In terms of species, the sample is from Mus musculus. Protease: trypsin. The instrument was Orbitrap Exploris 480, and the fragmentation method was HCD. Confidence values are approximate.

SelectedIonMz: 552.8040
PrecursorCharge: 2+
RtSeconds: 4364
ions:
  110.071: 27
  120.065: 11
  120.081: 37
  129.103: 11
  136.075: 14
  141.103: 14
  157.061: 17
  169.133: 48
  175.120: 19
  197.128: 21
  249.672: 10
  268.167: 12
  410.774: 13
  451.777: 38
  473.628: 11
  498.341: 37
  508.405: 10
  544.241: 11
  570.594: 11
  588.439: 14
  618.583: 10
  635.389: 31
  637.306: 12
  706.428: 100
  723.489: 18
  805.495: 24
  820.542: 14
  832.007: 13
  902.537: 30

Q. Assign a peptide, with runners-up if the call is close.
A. SDPVASLIFR
Confidence: high, 90%

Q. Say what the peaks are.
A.
- 120.081: imm. F
- 169.133: PV-CO internal
- 175.120: y1
- 197.128: PV internal
- 268.167: PVA internal
- 451.777: y8 2+
- 635.389: y5
- 706.428: y6
- 805.495: y7

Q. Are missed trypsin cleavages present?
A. Missed cleavages: none.

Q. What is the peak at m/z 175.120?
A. That's y1 at m/z 175.120, in other words the last residue (R), charge 1+.

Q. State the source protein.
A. Isoform 2 of Dysferlin (Dysf, Q9ESD7-2), residues 21 to 30.

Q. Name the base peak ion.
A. The peak at m/z 706.428 belongs to y6, i.e. the last 6 residues (ASLIFR), charge 1+.